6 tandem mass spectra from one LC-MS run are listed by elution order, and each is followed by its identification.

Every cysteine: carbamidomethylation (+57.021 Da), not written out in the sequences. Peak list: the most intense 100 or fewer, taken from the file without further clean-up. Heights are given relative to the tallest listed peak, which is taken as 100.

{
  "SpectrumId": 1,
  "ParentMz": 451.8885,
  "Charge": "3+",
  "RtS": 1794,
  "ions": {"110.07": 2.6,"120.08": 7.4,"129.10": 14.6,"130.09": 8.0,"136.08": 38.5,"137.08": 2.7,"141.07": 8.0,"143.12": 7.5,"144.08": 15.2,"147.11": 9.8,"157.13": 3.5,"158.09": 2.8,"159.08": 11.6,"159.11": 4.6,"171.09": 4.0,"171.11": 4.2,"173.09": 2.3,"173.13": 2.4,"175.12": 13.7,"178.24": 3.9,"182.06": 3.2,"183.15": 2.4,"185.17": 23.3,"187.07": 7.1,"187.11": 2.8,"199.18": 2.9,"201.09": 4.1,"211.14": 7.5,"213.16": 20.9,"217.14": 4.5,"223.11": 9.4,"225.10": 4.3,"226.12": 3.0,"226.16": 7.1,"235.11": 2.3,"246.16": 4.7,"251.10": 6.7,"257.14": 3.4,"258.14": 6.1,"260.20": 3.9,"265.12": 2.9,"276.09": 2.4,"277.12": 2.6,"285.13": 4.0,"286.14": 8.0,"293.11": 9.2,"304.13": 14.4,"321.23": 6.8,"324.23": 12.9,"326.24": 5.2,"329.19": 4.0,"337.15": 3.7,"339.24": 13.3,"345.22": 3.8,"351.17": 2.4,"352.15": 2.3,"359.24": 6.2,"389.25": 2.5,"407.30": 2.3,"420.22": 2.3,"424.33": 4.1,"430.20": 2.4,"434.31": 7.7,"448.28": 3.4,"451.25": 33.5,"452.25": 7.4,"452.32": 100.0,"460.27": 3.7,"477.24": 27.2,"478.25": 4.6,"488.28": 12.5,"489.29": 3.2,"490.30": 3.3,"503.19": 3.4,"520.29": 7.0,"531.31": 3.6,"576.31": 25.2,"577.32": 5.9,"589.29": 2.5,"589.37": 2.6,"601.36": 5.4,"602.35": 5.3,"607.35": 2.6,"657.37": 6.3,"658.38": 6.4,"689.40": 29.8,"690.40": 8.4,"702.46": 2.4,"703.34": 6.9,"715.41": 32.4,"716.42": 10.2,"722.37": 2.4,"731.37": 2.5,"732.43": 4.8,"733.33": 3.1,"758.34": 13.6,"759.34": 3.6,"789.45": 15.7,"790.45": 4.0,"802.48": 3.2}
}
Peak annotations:
* 147.11 = y1 +K
* 260.20 = y2 +L
* 460.27 = y4 +EA
* 607.35 = y5 +F
* 722.37 = y6 +D
* 225.10 = b2 +HS
* 503.19 = b4 +YD
* 129.10 = y1-18
* 130.09 = y1-17
* 110.07 = imm. H
* 120.08 = imm. F
* 136.08 = imm. Y
* 137.08 = imm. Y+i
Putative peptide: HSYDKDFEALK with an M+1 precursor - 90%
Chemical formula: C61H89N15O20 | Calculated mass: 1351.6408 Da | Explained intensity: 12% | Bond coverage: 7 of 10 | From protein: ABC transporter related protein (Moth_0707, Q2RKL4) | Order taken from the database: H1-S2, Y3-D4, E8-A9

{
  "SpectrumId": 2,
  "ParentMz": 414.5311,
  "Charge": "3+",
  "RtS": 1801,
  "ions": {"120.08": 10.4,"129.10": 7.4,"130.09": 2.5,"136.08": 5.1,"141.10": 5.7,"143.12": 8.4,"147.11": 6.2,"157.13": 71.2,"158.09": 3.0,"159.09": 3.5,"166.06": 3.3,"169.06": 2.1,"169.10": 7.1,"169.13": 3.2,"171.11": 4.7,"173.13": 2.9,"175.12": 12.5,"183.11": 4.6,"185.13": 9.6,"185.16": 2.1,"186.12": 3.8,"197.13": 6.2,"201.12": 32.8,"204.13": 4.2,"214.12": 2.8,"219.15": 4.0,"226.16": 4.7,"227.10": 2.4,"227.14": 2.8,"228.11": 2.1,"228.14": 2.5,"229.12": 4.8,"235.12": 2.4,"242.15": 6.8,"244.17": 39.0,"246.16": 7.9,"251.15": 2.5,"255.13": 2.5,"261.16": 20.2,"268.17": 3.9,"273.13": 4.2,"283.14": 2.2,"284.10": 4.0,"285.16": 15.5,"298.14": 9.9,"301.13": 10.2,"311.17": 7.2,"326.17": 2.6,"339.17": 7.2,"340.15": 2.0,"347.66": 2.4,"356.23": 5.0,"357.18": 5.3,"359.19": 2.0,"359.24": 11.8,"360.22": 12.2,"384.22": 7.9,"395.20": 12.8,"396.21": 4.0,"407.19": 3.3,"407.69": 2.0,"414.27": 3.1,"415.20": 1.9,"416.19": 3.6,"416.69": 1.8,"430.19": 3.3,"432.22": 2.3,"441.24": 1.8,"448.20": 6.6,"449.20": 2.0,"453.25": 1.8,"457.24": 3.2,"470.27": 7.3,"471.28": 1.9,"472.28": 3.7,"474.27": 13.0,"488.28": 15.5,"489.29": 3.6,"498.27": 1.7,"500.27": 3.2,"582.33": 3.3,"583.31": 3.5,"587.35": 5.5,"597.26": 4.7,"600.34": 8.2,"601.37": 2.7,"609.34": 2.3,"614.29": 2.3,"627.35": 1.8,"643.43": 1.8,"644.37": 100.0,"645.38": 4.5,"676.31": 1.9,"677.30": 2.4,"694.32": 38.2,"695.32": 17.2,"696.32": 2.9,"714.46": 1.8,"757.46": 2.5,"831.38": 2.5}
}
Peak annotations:
* 175.12 = y1 +R
* 395.20 = y3 +YG
* 597.26 = y5 +SD
* 694.32 = y6 +P
* 347.66 = y6^2
* 831.38 = y7 +H
* 416.19 = y7^2
* 158.09 = y1-17
* 676.31 = y6-18
* 677.30 = y6-17
* 407.19 = y7-18^2
* 357.18 = b6-18^2
* 219.15 = a2
* 120.08 = imm. F
* 136.08 = imm. Y
* 396.21 = y3+i
* 407.69 = y7-18^2+i
* 416.69 = y7^2+i
* 695.32 = y6+i
* 696.32 = y6+2i
Putative peptide: VFYHPSDYGR with an M+1 precursor - 99%
Chemical formula: C58H77N15O16 | Calculated mass: 1239.5673 Da | Explained intensity: 18% | Bond coverage: 5 of 9 | Order taken from the database: V1-Y3, S6-D7, Y8-G9

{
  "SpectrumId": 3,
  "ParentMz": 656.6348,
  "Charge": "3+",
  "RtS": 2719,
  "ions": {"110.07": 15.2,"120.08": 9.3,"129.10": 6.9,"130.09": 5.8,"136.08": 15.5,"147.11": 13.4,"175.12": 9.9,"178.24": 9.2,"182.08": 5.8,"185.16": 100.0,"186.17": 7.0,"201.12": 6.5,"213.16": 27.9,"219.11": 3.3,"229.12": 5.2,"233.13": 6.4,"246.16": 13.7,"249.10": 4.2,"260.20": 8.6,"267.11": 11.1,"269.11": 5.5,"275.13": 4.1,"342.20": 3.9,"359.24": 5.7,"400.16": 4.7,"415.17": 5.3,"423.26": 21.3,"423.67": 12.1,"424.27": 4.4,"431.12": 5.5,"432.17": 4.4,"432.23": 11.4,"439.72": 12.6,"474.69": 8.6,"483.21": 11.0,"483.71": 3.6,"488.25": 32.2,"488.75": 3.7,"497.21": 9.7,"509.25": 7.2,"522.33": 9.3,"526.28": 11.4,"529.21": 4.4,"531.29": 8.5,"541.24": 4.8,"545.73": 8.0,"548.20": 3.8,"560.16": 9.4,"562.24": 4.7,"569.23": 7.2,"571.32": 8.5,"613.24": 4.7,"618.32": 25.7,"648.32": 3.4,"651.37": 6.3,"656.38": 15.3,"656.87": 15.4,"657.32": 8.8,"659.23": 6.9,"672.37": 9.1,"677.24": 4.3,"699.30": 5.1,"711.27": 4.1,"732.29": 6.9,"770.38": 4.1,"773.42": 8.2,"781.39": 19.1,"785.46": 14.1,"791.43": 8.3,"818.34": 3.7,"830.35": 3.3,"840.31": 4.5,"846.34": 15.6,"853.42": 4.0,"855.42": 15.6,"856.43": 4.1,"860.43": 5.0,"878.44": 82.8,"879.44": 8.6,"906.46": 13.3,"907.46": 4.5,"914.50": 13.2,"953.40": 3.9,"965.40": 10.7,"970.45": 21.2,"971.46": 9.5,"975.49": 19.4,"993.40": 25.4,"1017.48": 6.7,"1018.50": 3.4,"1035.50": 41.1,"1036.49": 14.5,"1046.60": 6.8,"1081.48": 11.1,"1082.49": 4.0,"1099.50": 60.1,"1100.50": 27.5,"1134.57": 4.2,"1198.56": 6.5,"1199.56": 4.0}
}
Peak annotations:
* 175.12 = y1 +R
* 246.16 = y2 +A
* 432.23 = y4 +GE
* 531.29 = y5 +V
* 618.32 = y6 +S
* 781.39 = y7 +Y
* 878.44 = y8 +P
* 439.72 = y8^2
* 975.49 = y9 +P
* 488.25 = y9^2
* 432.17 = b3 +YMH
* 569.23 = b4 +H
* 732.29 = b5 +Y
* 846.34 = b6 +N
* 423.67 = b6^2
* 993.40 = b7 +F
* 497.21 = b7^2
* 545.73 = b8^2 +P
* 860.43 = y8-18
* 541.24 = a4
* 818.34 = a6
* 415.17 = internal HYN
* 562.24 = internal HYNF
* 110.07 = imm. H
* 120.08 = imm. F
* 136.08 = imm. Y
* 488.75 = y9^2+i
* 879.44 = y8+i
Putative peptide: YMHHYNFPPYSVGEAR - 99%
Chemical formula: C91H122N24O24S | Calculated mass: 1966.8785 Da | Mass error: +2.1 ppm | Explained intensity: 34% | Bond coverage: 12 of 15 | Order taken from the database: Y1-H3, G13-E14

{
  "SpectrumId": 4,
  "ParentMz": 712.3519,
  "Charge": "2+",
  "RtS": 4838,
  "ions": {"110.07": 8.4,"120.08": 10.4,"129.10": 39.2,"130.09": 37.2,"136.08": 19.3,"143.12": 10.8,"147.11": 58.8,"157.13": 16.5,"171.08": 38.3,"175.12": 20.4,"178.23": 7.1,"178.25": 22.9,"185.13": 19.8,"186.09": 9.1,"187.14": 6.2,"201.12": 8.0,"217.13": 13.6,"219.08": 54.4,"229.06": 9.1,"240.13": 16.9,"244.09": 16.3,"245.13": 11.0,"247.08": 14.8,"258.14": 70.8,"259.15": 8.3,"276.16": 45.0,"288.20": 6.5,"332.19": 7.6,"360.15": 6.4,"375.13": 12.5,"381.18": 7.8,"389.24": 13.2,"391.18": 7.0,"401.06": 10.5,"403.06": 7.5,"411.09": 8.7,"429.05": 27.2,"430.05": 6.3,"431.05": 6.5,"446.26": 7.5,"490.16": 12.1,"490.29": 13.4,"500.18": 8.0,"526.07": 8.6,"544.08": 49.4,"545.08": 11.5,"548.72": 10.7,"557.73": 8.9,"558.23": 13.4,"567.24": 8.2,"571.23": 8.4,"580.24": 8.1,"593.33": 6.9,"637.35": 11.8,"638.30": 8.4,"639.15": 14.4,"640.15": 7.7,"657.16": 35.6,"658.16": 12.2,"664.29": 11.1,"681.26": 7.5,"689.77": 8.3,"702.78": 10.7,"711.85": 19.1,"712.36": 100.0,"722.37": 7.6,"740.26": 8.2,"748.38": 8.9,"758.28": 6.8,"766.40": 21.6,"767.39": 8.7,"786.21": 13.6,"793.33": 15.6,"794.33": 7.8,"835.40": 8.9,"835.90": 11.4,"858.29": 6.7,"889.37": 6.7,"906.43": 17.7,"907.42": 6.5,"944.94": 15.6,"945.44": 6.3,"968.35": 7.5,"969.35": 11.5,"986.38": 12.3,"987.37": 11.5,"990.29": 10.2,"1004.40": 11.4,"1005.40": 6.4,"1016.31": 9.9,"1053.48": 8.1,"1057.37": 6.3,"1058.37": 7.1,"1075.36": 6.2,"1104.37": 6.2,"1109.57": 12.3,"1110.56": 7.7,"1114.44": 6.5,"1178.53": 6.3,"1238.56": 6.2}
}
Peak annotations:
* 147.11 = y1 +K
* 276.16 = y2 +E
* 391.18 = y3 +D
* 664.29 = y5 +CI
* 793.33 = y6 +E
* 906.43 = y7 +L
* 1053.48 = y8 +F
* 1238.56 = y10 +AN
* 185.13 = b2 +LA
* 129.10 = y1-18
* 130.09 = y1-17
* 258.14 = y2-18
* 157.13 = a2
* 711.85 = precursor^2
* 120.08 = imm. F
* 259.15 = y2-18+i
* 794.33 = y6+i
Putative peptide: LAANFLECIDEK with an M+1 precursor - 99%
Chemical formula: C62H99N15O21S | Calculated mass: 1421.6861 Da | Explained intensity: 27% | Bond coverage: 8 of 11 | From protein: Nitrite and sulphite reductase 4Fe-4S region (Moth_1168, Q2RJA7) | Order taken from the database: L1-A2, A3-N4, C8-I9

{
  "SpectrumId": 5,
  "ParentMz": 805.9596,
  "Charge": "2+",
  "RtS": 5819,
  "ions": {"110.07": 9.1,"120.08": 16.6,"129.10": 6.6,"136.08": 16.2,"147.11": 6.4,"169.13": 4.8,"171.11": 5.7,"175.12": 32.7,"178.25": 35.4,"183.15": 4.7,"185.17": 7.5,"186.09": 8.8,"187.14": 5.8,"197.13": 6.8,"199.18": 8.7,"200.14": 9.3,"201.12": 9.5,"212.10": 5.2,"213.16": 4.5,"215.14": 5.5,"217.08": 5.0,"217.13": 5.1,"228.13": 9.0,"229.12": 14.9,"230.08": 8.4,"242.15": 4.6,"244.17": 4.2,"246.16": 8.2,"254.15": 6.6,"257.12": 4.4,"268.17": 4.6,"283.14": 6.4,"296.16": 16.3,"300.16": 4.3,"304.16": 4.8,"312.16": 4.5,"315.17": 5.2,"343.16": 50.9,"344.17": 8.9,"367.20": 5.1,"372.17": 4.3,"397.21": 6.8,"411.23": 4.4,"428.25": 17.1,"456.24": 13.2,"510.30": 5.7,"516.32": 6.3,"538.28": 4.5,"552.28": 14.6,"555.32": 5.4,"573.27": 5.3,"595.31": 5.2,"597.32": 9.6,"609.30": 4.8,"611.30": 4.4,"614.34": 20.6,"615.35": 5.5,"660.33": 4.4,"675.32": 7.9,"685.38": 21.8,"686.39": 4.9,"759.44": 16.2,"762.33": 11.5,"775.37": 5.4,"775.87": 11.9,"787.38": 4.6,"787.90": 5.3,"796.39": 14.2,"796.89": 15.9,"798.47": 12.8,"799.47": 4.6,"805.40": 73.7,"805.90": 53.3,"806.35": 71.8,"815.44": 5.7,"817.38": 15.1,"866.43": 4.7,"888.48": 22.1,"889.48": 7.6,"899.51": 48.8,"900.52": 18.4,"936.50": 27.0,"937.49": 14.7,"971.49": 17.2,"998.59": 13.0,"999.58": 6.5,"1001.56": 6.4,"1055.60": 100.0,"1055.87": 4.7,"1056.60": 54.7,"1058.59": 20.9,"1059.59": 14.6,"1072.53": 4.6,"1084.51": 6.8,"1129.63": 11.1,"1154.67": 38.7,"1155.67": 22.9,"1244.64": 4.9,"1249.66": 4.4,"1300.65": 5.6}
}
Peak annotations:
* 175.12 = y1 +R
* 614.34 = y5
* 685.38 = y6 +A
* 798.47 = y7 +I
* 899.51 = y8 +T
* 998.59 = y9 +V
* 1055.60 = y10 +G
* 1154.67 = y11 +V
* 229.12 = b2 +LD
* 343.16 = b3 +N
* 456.24 = b4 +L
* 555.32 = b5 +V
* 597.32 = y5-17
* 538.28 = b5-17
* 595.31 = b6-17
* 201.12 = a2
* 315.17 = a3
* 428.25 = a4
* 254.15 = internal PGV
* 344.17 = b3+i
* 686.39 = y6+i
* 799.47 = y7+i
* 900.52 = y8+i
* 1056.60 = y10+i
* 1155.67 = y11+i
Putative peptide: LDNLVGVTIAPGVWR with an M+1 precursor - 99%
Chemical formula: C74H120N20O20 | Calculated mass: 1608.8988 Da | Explained intensity: 40% | Bond coverage: 10 of 14 | From protein: DUF2889 domain-containing protein (Moth_2400, Q2RFV7) | Order taken from the database: L1-D2, P11-W14

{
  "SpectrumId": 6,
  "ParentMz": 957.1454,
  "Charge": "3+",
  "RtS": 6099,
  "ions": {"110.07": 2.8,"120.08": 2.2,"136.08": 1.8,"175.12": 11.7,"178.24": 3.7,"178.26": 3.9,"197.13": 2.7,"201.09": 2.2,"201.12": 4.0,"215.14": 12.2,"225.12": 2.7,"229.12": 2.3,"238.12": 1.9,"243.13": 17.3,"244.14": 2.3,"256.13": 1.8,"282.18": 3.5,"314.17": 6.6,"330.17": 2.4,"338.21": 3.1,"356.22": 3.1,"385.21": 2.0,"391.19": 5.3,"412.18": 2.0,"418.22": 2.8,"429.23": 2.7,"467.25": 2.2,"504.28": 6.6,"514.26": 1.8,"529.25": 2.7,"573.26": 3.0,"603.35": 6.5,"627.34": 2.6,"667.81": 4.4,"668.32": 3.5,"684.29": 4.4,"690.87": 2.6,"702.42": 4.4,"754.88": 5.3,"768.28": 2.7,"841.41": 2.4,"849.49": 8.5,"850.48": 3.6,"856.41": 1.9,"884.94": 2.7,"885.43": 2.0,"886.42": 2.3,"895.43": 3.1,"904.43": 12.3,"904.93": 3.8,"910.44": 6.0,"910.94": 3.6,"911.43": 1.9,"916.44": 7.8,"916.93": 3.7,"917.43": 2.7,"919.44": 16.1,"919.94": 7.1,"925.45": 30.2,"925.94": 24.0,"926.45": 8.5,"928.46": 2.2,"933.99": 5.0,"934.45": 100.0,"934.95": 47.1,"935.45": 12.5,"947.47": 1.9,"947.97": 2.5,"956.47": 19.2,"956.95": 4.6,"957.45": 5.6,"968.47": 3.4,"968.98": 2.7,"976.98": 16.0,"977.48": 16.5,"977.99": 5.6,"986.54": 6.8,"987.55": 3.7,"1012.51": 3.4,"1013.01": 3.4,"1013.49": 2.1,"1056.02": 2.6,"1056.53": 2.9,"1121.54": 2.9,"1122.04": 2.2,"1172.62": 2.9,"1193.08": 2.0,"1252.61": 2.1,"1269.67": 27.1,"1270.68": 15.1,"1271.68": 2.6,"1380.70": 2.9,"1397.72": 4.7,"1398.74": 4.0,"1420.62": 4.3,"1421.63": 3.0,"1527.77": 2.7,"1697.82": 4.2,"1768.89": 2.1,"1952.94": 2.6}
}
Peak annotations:
* 175.12 = y1 +R
* 391.19 = y3 +TD
* 504.28 = y4 +I
* 603.35 = y5 +V
* 702.42 = y6 +V
* 849.49 = y7 +F
* 986.54 = y8 +H
* 1172.62 = y9 +W
* 1269.67 = y10 +P
* 1397.72 = y11 +Q
* 1697.82 = y14 +GNE
* 1768.89 = y15 +A
* 884.94 = y15^2
* 928.46 = y16^2 +S
* 1952.94 = y17 +P
* 976.98 = y17^2
* 1012.51 = y18^2 +A
* 1056.02 = y19^2 +S
* 1121.54 = y20^2 +M
* 243.13 = b2 +EL
* 356.22 = b3 +L
* 627.34 = b6 +EAA
* 916.44 = b9 +MSA
* 1013.49 = b10 +P
* 1380.70 = y11-17
* 690.87 = y11-17^2
* 754.88 = y12-18^2
* 919.44 = y16-18^2
* 968.47 = y17-17^2
* 225.12 = b2-18
* 338.21 = b3-18
* 467.25 = b4-18
* 215.14 = a2
* 201.09 = internal EA
* 238.12 = internal SAP-18
* 256.13 = internal SAP
* 314.17 = internal LEA
* 330.17 = internal ITD
* 385.21 = internal LEAA
* 429.23 = internal VITD
* 110.07 = imm. H
* 120.08 = imm. F
* 244.14 = b2+i
* 885.43 = y15^2+i
* 919.94 = y16-18^2+i
* 968.98 = y17-17^2+i
* 977.48 = y17^2+i
* 977.99 = y17^2+2i
* 987.55 = y8+i
* 1013.01 = y18^2+i
* 1056.53 = y19^2+i
* 1122.04 = y20^2+i
* 1270.68 = y10+i
* 1271.68 = y10+2i
Putative peptide: ELLEAAMSAPSAGNEQPWHFVVITDR with an M+1 precursor - 90%
Chemical formula: C127H194N34O40S | Calculated mass: 2867.3912 Da | Explained intensity: 44% | Bond coverage: 19 of 25 | From protein: Nitroreductase (Moth_1212, Q2RJ63) | Order taken from the database: E1-L2, E4-A6, G13-E15, T24-D25

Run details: Source species: Moorella thermoacetica ATCC 39073. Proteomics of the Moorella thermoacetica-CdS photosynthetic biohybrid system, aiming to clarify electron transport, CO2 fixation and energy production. Recorded for this sample: strain: ATCC 39073. Proteins were cut into peptides with trypsin. The measurements used Orbitrap Fusion Lumos as the mass spectrometer and HCD for fragmentation.